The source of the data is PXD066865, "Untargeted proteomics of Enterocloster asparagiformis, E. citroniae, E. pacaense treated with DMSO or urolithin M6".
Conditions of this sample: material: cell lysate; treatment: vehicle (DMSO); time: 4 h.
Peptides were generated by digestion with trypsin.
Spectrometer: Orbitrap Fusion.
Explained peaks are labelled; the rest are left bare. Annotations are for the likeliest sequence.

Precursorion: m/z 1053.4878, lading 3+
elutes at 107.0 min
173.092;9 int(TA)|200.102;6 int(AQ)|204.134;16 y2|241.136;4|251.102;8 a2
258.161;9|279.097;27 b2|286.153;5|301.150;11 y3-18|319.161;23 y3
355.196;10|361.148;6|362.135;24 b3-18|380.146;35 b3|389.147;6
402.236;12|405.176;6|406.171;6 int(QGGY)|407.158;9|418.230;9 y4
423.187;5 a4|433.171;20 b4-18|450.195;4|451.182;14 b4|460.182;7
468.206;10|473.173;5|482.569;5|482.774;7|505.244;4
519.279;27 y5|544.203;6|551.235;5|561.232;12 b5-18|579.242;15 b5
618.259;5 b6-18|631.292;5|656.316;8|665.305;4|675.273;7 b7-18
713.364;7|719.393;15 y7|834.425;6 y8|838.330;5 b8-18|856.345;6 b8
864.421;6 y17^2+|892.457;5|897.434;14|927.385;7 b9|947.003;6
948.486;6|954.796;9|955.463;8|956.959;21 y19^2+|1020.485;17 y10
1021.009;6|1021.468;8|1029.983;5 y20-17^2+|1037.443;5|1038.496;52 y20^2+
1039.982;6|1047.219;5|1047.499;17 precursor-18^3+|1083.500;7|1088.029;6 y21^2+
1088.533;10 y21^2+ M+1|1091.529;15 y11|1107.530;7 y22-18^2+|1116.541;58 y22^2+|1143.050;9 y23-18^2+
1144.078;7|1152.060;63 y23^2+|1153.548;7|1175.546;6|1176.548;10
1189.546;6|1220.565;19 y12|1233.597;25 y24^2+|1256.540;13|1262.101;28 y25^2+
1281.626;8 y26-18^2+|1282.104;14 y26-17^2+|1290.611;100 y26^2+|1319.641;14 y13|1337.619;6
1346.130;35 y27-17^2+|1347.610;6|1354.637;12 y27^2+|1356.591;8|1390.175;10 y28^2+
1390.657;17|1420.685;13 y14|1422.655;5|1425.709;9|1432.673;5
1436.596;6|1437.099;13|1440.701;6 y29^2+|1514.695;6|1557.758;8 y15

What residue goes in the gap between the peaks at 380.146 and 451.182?
It works out to 71.036, which fits alanine (A) (residue mass 71.037).

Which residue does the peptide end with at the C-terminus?
K, lysine.

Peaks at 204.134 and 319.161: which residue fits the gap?
Measured gap 115.027 versus residue mass 115.027: a match to aspartate (D).

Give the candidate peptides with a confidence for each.
1. YDTAQGGYAGVYGQGLHTVEAGEDSITVDGK, 99%

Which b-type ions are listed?
b2, b3, b4, b5, b8 and b9.